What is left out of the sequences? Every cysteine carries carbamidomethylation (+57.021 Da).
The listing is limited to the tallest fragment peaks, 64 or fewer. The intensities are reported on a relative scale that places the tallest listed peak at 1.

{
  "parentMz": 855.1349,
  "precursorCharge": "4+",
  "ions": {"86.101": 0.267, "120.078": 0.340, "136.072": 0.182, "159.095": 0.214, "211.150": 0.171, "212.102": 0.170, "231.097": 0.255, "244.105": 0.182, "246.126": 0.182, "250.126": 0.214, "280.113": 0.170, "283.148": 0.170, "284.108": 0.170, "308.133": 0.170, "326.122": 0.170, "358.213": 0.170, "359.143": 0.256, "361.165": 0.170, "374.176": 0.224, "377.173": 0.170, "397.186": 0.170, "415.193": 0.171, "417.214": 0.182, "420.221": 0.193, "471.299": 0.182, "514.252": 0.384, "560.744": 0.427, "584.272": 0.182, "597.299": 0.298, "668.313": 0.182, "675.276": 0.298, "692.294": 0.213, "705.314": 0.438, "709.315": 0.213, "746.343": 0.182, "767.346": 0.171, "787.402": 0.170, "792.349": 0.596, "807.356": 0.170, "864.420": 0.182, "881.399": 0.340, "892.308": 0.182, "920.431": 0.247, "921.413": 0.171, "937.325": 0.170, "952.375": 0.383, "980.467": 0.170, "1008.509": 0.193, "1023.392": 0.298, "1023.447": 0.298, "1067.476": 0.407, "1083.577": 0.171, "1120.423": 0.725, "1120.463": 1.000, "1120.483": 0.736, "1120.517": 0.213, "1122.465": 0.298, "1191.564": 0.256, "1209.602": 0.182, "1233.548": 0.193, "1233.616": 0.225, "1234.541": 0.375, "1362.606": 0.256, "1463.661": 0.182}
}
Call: YSWSGEPLFLTCPTSEVTELPACSQCGGQR
Confidence in the match: 90%
Could also be: nothing close
Chemical formula: C146H221N39O50S3
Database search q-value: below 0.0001
Protein: Programmed cell death protein 2-like (PDCD2L, Q9BRP1)
Location: 267-296
Neutral mass: 3416.510 Da
Order not shown by the fragments: Y1-L8, L10-V17, Q25-C26, G27-R30
Annotation: 417.214 -> y4, 705.314 -> y6, 792.349 -> y7, 952.375 -> y8, 1023.392 -> y9, 1120.463 -> y10, 560.744 -> y10(2+), 1233.548 -> y11, 1362.606 -> y12, 1463.661 -> y13, 920.431 -> b8, 1067.476 -> b9, 358.213 -> int. PLF, 359.143 -> int. TCP, 471.299 -> int. PLFL, 514.252 -> int. PTSEV, 120.078 -> Imm-F

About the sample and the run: Sample organism: Homo sapiens. The protein sample was treated with trypsin for digestion. Spectra were acquired on TripleTOF 5600.